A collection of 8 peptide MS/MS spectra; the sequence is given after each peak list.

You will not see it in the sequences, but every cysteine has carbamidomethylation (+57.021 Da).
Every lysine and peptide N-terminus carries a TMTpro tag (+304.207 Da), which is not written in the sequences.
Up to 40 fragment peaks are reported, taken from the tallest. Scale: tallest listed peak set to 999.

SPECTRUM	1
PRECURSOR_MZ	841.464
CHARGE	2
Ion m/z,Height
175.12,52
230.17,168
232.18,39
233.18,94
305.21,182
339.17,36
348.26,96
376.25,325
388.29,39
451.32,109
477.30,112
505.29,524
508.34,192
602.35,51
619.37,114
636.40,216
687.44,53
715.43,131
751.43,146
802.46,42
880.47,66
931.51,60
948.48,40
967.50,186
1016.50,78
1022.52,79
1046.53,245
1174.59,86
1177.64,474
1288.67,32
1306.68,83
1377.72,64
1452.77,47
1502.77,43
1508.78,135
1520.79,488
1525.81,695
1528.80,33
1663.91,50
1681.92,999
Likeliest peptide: AEPLSEDQGK
How sure: confident
Runners-up: n/a
Annotation:
m/z 1681.92: p
m/z 505.29: b2
m/z 1177.64: y8
m/z 376.25: b1
m/z 1046.53: b7
m/z 636.40: y3
m/z 508.34: y2
m/z 967.50: y6
m/z 305.21: intact tag
m/z 751.43: y4
m/z 715.43: b4
m/z 619.37: y3-NH3
m/z 477.30: a2
m/z 451.32: y1
m/z 348.26: a1
m/z 1174.59: b8
m/z 1306.68: y9
m/z 880.47: y5
m/z 931.51: b6
m/z 687.44: a4
m/z 602.35: b3
m/z 802.46: b5
m/z 1288.67: y9-H2O

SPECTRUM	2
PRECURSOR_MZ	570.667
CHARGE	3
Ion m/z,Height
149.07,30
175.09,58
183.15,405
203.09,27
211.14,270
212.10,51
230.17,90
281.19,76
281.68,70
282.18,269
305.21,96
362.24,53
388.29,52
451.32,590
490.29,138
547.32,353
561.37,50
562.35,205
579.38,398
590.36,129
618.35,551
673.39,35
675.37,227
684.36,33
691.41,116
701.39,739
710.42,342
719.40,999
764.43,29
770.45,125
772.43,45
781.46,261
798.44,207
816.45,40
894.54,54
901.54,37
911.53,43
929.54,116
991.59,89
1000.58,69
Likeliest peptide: GQGATPLAMQK
How sure: confident
Runners-up: n/a
Annotation:
m/z 719.40: b5
m/z 701.39: b5-H2O
m/z 451.32: y1
m/z 618.35: b4
m/z 183.15: PL-CO internal
m/z 579.38: y2
m/z 547.32: b3
m/z 710.42: y3
m/z 211.14: PL internal
m/z 282.18: PLA internal
m/z 781.46: y4
m/z 798.44: b6-H2O
m/z 562.35: y2-NH3
m/z 490.29: b2
m/z 590.36: a4
m/z 691.41: a5
m/z 929.54: b7
m/z 305.21: intact tag
m/z 991.59: y6
m/z 281.68: y2-NH3++
m/z 1000.58: b8
m/z 175.09: AM-CO internal
m/z 894.54: y5
m/z 362.24: b1
m/z 561.37: y2-H2O
m/z 911.53: b7-H2O
m/z 816.45: b6
m/z 901.54: a7
m/z 764.43: y4-NH3
m/z 203.09: AM internal

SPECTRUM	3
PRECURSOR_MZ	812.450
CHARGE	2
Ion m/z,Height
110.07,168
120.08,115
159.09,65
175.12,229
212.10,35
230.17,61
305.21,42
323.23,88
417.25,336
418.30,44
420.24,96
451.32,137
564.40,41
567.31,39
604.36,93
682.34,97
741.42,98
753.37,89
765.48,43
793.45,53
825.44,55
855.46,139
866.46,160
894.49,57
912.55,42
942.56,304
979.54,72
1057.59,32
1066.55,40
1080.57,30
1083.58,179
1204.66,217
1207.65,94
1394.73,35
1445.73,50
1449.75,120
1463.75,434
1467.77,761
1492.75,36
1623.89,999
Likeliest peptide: DFDALILDLER
How sure: confident
Runners-up: n/a
Annotation:
m/z 1623.89: p
m/z 417.25: y3
m/z 942.56: y8
m/z 175.12: y1
m/z 1204.66: y10
m/z 866.46: b5
m/z 120.08: immonium F
m/z 741.42: y6-NH3
m/z 682.34: b3
m/z 420.24: b1
m/z 1207.65: b8
m/z 753.37: b4
m/z 979.54: b6
m/z 305.21: intact tag
m/z 567.31: b2
m/z 1057.59: y9

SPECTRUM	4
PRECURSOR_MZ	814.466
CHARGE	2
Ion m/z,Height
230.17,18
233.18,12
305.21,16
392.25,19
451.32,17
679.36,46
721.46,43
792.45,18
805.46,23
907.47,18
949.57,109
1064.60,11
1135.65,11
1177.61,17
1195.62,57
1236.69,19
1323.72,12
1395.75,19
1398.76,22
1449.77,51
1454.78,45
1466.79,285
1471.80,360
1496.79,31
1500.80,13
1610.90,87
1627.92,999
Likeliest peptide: STADVEGGRK
How sure: fairly confident
Runners-up: n/a
Annotation:
m/z 1627.92: p
m/z 949.57: y6
m/z 679.36: b4
m/z 721.46: y4
m/z 805.46: p-H2O++
m/z 1236.69: y9
m/z 392.25: b1
m/z 907.47: b6
m/z 1177.61: b9
m/z 451.32: y1
m/z 305.21: intact tag
m/z 1135.65: y8
m/z 1064.60: y7

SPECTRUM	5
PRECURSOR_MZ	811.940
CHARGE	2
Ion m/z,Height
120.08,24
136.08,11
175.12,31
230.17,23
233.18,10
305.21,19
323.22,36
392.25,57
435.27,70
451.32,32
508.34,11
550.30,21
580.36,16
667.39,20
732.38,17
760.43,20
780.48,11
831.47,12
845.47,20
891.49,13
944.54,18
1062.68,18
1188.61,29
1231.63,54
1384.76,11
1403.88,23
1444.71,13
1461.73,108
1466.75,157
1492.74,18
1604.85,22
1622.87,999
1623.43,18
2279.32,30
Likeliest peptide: SPNELVEDLFR
How sure: confident
Runners-up: n/a
Annotation:
m/z 1622.87: p
m/z 435.27: y3
m/z 392.25: b1
m/z 1231.63: y10
m/z 175.12: y1
m/z 1188.61: b8
m/z 120.08: immonium F
m/z 550.30: y4
m/z 845.47: b5
m/z 305.21: intact tag
m/z 944.54: b6
m/z 732.38: b4
m/z 891.49: y7

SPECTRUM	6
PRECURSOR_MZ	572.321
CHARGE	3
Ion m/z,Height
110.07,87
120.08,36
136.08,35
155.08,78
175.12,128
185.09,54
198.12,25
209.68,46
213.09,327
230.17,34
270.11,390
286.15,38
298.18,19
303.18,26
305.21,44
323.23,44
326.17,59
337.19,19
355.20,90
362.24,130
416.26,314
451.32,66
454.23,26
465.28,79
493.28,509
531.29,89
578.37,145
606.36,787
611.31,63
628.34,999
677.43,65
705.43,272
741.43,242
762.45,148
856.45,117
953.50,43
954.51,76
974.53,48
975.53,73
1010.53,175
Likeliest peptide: GMLVGPDIPDIQR
How sure: confident
Runners-up: n/a
Annotation:
m/z 628.34: y5
m/z 606.36: b3
m/z 493.28: b2
m/z 270.11: GPD internal
m/z 213.09: PD internal
m/z 416.26: y3
m/z 705.43: b4
m/z 741.43: y6
m/z 1010.53: y9
m/z 762.45: b5
m/z 578.37: a3
m/z 362.24: b1
m/z 175.12: y1
m/z 856.45: y7
m/z 531.29: y4
m/z 465.28: a2
m/z 155.08: GP internal
m/z 677.43: a4
m/z 611.31: y5-NH3
m/z 326.17: PDI internal
m/z 185.09: PD-CO internal
m/z 974.53: b7
m/z 305.21: intact tag
m/z 953.50: y8
m/z 286.15: y2-NH3
m/z 454.23: PDIQ internal
m/z 303.18: y2

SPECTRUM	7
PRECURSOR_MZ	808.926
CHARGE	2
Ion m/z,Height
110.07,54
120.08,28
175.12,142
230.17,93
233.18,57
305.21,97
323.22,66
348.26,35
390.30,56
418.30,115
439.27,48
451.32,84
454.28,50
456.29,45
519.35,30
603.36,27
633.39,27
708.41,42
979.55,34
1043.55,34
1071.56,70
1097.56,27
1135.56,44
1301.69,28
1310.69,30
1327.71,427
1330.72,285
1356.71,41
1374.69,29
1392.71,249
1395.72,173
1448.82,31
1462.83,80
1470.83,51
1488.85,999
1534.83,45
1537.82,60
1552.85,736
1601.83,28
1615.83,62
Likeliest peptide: LTNSM[Oxidation]M[Oxidation]FPAIR
How sure: fairly confident
Runners-up: n/a
Annotation:
m/z 175.12: y1
m/z 418.30: b1
m/z 305.21: intact tag
m/z 390.30: a1
m/z 439.27: y4-NH3
m/z 456.29: y4
m/z 1135.56: y10-CH4SO
m/z 519.35: b2
m/z 120.08: immonium F
m/z 603.36: y5
m/z 1097.56: b7-CH4SO
m/z 633.39: b3

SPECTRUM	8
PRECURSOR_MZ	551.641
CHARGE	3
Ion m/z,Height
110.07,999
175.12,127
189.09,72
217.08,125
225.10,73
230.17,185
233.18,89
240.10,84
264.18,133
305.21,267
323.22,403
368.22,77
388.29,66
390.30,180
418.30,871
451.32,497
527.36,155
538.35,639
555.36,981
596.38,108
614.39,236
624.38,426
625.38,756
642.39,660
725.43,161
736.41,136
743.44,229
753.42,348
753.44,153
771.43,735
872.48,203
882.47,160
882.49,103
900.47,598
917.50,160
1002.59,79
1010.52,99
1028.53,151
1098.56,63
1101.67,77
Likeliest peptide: LHSEEQSSK
How sure: confident
Runners-up: n/a
Annotation:
m/z 110.07: immonium H
m/z 555.36: b2
m/z 418.30: b1
m/z 625.38: y3
m/z 771.43: b4
m/z 642.39: b3
m/z 538.35: y2
m/z 900.47: b5
m/z 451.32: y1
m/z 624.38: b3-H2O
m/z 753.42: b4-H2O
m/z 305.21: intact tag
m/z 614.39: a3
m/z 743.44: a4
m/z 872.48: a5
m/z 390.30: a1
m/z 882.47: b5-H2O
m/z 527.36: a2
m/z 753.44: y4
m/z 1028.53: b6
m/z 736.41: y4-NH3
m/z 217.08: SE internal
m/z 882.49: y5
m/z 1010.52: b6-H2O
m/z 368.22: y4-H2O++
m/z 225.10: HS internal
m/z 189.09: SE-CO internal
m/z 1098.56: y7

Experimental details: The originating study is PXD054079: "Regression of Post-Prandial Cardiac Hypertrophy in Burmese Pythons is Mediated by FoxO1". The sample originates from Python bivittatus. Digestion of the proteins employed trypsin. Which instrument? Q Exactive HF-X. These are deconvoluted peaks, so an ion of higher charge, the precursor included, can appear at its 1+ m/z.